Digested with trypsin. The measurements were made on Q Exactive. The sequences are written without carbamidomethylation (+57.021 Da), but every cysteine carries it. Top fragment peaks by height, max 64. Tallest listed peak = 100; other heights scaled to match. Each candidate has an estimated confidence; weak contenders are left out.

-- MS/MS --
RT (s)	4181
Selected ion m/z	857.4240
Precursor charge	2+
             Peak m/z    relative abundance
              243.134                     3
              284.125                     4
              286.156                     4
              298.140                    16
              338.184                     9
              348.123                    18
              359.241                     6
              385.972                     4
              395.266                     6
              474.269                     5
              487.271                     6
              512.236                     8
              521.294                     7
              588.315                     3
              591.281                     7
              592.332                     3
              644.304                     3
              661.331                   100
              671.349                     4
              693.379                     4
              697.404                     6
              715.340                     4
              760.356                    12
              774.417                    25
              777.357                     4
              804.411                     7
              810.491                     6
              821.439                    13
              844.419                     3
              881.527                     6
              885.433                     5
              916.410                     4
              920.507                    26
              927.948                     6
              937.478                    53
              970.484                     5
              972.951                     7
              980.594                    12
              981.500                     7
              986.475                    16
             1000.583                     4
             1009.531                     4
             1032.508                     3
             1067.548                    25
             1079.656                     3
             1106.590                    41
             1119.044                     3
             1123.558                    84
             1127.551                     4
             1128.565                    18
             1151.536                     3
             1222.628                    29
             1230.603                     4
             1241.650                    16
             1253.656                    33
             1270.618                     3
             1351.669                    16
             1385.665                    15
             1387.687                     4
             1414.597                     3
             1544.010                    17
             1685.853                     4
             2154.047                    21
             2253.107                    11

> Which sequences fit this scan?
ASGFEVWYLPPEYR
Estimated confidence: good

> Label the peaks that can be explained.
| m/z | ion |
|---|---|
| 338.184 | y2 |
| 661.331 | y5 |
| 774.417 | y6 |
| 937.478 | y7 |
| 1123.558 | y8 |
| 1222.628 | y9 |
| 1351.669 | y10 |
| 591.281 | b6 |
| 777.357 | b7 |
| 644.304 | y5-NH3 |
| 286.156 | int(VW) |
Likely interfering peptide: KMNIPIIAVVDTNCNPEGIDYPIPGNDDAIR [z=4] - y3 359.241, y4 474.269, b4 487.271, b6 697.404, y7 760.356, b7 810.491, b8 881.527, b9 980.594, y10 1067.548